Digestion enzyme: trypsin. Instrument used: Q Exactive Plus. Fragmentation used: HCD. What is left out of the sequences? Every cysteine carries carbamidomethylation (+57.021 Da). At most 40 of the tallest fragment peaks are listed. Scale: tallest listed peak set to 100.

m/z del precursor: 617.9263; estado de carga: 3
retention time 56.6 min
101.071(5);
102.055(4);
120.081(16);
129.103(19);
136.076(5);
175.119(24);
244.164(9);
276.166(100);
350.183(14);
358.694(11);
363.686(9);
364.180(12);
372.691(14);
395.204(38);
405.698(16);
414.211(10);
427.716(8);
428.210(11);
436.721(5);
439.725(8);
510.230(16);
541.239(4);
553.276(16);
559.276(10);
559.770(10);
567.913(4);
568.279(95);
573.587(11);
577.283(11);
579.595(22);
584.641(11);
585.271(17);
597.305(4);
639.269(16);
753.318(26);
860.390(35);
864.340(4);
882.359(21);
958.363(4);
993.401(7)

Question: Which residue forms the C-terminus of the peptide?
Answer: It is arginine (R).

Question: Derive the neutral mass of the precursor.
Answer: The neutral mass is 1850.757 Da, from (m/z − 1.00728) × 3.

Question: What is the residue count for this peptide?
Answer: Peptide length = 14 residues.

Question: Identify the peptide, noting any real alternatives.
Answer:
1. QRKDS[+79.9663]FQENEDGYR 0.99

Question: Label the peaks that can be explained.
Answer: 175.119 -> y_1, 395.204 -> y_3, 510.230 -> y_4, 639.269 -> y_5, 753.318 -> y_6, 882.359 -> y_7, 864.340 -> y_7-H2O, 597.305 -> b_5-H3PO4, 372.691 -> b_6-H3PO4(2+), 436.721 -> b_7-H3PO4(2+), 101.071 -> a_1, 585.271 -> parent-H3PO4(3+), 102.055 -> E immonium, 120.081 -> F immonium, 136.076 -> Y immonium